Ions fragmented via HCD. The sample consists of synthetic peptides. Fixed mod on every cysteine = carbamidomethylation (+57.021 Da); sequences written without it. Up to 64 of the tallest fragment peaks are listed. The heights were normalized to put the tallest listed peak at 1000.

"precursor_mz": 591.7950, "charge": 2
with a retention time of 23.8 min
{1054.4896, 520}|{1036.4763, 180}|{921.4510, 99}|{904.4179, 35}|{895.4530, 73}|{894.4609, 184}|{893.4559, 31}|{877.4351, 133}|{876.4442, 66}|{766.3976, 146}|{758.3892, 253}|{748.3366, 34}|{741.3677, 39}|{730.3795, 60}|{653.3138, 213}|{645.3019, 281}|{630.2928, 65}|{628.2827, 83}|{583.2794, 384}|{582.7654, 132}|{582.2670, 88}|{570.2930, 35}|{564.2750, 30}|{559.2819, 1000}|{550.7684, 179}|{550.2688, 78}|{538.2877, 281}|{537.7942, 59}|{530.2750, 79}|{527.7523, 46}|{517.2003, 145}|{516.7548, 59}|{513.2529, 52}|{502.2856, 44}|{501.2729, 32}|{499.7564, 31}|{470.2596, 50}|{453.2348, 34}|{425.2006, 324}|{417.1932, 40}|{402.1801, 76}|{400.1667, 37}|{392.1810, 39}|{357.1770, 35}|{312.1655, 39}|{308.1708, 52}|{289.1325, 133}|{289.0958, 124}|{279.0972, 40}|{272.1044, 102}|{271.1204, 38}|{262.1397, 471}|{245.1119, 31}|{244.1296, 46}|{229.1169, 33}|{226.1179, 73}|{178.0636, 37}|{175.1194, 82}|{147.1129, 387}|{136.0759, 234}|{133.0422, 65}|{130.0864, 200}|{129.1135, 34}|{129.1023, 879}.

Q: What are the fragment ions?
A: 147.1129 [y1 +K]; 262.1397 [y2 +D]; 425.2006 [y3 +Y]; 538.2877 [y4 +I]; 653.3138 [y5 +D]; 766.3976 [y6 +I]; 894.4609 [y7 +Q]; 1054.4896 [y8 +C]; 527.7523 [y8^2+]; 289.1325 [b2 +KC]; 417.1932 [b3 +Q]; 530.2750 [b4 +I]; 645.3019 [b5 +D]; 758.3892 [b6 +I]; 921.4510 [b7 +Y]; 1036.4763 [b8 +D]; 129.1023 [y1-18]; 130.0864 [y1-17]; 244.1296 [y2-18]; 245.1119 [y2-17]; 876.4442 [y7-18]; 877.4351 [y7-17]; 271.1204 [b2-18]; 272.1044 [b2-17]; 400.1667 [b3-17]; 513.2529 [b4-17]; 904.4179 [b7-17]; 893.4559 [a7]; 583.2794 [p-17^2+]; 229.1169 [internal ID]; 279.0972 [internal YD]; 289.0958 [internal CQ]; 357.1770 [internal QID]; 392.1810 [internal DIY]; 402.1801 [internal CQI]; 470.2596 [internal QIDI]; 133.0422 [imm C(cam)]; 136.0759 [imm Y]

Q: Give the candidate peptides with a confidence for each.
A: KCQIDIYDK
Posterior probability: 99%
Other candidates: none

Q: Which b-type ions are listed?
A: b2, b3, b4, b5, b6, b7 and b8.